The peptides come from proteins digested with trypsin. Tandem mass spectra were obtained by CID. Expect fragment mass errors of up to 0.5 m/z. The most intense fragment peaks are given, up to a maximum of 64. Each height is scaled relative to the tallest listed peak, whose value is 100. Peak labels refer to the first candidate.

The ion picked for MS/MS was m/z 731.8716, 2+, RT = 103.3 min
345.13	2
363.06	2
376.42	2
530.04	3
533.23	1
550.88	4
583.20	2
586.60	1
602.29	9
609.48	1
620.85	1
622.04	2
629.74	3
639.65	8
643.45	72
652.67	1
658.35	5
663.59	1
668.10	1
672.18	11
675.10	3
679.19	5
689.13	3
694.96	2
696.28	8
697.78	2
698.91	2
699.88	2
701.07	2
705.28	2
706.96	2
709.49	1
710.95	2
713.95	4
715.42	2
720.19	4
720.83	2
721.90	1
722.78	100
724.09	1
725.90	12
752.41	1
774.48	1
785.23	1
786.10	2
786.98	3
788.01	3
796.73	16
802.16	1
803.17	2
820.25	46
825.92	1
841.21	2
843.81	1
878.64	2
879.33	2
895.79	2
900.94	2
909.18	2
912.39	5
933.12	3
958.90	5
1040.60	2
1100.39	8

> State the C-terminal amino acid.
That is threonine (T).

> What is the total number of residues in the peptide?
Residues: 11.

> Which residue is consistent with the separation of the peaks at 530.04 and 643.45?
The step is 113.41; leucine or isoleucine (L/I) has residue mass 113.08 and matches it.

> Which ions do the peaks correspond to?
{"363.06": "y3 +WGT", "820.25": "y8", "530.04": "b2 +(+229.16)-NW", "643.45": "b3 +I", "841.21": "b5 +PT", "912.39": "b6 +A", "1100.39": "b8 +GM", "722.78": "parent-H2O²⁺"}

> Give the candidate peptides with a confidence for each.
(+229.16)-NWIPTAGMWGT [fairly high]

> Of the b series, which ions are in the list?
b2, b3, b5, b6 and b8.

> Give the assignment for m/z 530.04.
At m/z 530.04: b2, corresponding to the first 2 residues (NW), charge 1+.

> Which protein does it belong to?
Cytochrome b-c1 complex subunit 10 (Uqcr11, Q9CPX8), residues 16 to 26.